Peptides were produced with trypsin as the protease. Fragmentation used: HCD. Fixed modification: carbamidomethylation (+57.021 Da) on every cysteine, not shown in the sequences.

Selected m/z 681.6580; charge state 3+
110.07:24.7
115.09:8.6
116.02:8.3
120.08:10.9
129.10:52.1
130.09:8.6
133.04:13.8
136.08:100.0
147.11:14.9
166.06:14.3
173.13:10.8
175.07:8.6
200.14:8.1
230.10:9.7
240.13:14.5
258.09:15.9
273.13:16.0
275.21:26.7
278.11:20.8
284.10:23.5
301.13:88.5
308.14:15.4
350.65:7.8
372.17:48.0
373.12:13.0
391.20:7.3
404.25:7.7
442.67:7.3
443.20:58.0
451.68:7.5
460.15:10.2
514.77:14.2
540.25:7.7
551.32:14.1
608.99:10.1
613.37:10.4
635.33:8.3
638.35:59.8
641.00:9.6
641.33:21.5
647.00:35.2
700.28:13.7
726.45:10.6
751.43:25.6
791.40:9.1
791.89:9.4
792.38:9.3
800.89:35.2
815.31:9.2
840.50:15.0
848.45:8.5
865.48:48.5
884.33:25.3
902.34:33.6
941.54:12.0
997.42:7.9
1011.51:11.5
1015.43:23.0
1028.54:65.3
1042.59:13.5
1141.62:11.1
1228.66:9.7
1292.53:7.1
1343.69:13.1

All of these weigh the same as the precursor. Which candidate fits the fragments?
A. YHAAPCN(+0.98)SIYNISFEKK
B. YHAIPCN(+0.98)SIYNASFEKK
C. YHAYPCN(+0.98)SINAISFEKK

A, namely YHAAPCN(+0.98)SIYNISFEKK. Tally of matched b and y ions: 24 for A, 7 for B and 9 for C.

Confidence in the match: 0.99
Peak labels: {"136.08": "immonium Y", "301.13": "b2", "1028.54": "y8", "638.35": "y5", "443.20": "b4", "129.10": "y1-18", "865.48": "y7", "372.17": "b3", "800.89": "y13^2", "902.34": "b8", "275.21": "y2", "751.43": "y6", "884.33": "b8-18", "110.07": "immonium H", "1015.43": "b9", "278.11": "internal YN", "273.13": "a2", "258.09": "internal PC", "147.11": "y1", "240.13": "internal AAP", "514.77": "y8^2", "551.32": "y4", "133.04": "immonium C(cam)", "700.28": "b6", "1343.69": "y11", "373.12": "internal PCN(+0.98)", "1011.51": "y8-17", "1141.62": "y9", "120.08": "immonium F", "460.15": "internal PCN(+0.98)S", "230.10": "internal PC-28", "1228.66": "y10", "815.31": "b7", "130.09": "y1-17", "848.45": "y7-17", "997.42": "b9-18", "350.65": "b6^2", "540.25": "b5", "404.25": "y3", "451.68": "b8^2", "442.67": "b8-18^2", "391.20": "internal IYN", "1292.53": "b11"}